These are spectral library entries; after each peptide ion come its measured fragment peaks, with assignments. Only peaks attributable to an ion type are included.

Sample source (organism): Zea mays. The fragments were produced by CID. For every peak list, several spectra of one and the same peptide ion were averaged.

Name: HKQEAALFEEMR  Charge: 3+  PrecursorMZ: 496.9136
(306.15 7) = y2
(376.21 7) = b3-H2O
(394.21 8) = b3
(435.19 23) = y3
(523.26 10) = b4
(564.24 56) = y4
(594.29 18) = b5
(637.33 5) = a6
(647.32 10) = b6-H2O
(648.31 8) = b6-H2O M+1
(665.33 43) = b6
(711.30 100) = y5
(778.41 27) = b7
(824.38 38) = y6
(895.42 13) = y7
(896.43 14) = y7 M+1
How sure: 0.99

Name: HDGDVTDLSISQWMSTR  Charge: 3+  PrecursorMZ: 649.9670
(363.19 21) = y3
(425.13 10) = b4
(461.69 18) = b9-H2O²⁺
(470.70 13) = b9²⁺
(494.23 36) = y4
(518.23 12) = b10-H2O²⁺
(524.20 15) = b5
(570.75 10) = b11²⁺
(607.24 10) = b6-H2O
(625.25 15) = b6
(680.31 71) = y5
(727.82 10) = b13²⁺
(740.27 73) = b7
(791.34 11) = y6-NH3
(808.37 41) = y6
(853.36 35) = b8
(878.37 15) = y7-NH3
(895.40 100) = y7
(922.38 58) = b9-H2O
(940.39 44) = b9
(1008.48 20) = y8
(1035.46 8) = b10-H2O
(1053.47 10) = b10
(1095.51 16) = y9
(1268.56 8) = b12
How sure: 0.99